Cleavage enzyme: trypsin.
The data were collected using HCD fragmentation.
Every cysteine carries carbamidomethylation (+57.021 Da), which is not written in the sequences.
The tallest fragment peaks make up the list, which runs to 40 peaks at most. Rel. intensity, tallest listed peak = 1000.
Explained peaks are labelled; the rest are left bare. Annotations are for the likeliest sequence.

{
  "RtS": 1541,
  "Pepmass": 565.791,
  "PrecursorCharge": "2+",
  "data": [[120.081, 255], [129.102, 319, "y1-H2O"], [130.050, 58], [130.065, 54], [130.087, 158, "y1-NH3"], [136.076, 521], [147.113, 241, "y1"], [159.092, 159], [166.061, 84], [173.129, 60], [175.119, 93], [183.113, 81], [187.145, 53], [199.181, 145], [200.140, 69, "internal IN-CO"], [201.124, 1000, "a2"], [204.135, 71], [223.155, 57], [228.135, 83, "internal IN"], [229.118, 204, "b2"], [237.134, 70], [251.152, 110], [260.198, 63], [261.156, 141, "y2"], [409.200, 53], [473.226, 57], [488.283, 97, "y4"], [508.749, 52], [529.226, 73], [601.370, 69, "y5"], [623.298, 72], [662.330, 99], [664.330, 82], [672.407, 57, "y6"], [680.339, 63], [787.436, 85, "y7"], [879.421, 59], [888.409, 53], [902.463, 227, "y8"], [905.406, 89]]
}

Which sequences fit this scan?
1. DLDDAININK, 0.99

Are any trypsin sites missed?
None.